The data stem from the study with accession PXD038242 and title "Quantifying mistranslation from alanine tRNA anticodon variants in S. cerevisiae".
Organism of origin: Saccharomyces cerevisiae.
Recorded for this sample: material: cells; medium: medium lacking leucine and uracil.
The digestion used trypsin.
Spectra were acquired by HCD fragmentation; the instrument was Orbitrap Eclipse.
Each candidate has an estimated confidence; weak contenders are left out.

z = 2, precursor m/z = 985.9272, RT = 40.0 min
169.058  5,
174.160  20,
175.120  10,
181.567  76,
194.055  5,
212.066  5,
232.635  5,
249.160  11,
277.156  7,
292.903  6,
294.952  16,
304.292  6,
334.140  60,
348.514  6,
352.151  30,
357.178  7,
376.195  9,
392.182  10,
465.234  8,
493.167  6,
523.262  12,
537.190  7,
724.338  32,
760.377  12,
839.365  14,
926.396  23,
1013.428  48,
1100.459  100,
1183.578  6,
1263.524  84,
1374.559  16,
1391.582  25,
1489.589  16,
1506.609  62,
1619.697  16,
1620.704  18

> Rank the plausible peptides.
TSYIDQYSSSDSNFNSR
ID confidence: firm

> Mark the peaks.
y1 175.120
int. YI-CO 249.160
int. YI 277.156
b3-H2O 334.140
b3 352.151
int. IDQ 357.178
y3 376.195
int. YID 392.182
b4 465.234
y4 523.262
y6 724.338
y7 839.365
y8 926.396
y9 1013.428
y10 1100.459
y11 1263.524
y12-NH3 1374.559
y12 1391.582
y13-NH3 1489.589
y13 1506.609
y14 1619.697
y14 isotope 1620.704

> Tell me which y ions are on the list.
y1, y3, y4, y6, y7, y8, y9, y10, y11, y12, y13 and y14.

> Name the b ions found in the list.
b3 and b4.

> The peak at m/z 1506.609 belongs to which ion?
Assignment for m/z 1506.609: y13, i.e. the last 13 residues (DQYSSSDSNFNSR), charge 1+.

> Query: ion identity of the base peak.
What appears at m/z 1100.459 is y10, namely the last 10 residues (SSSDSNFNSR), charge 1+.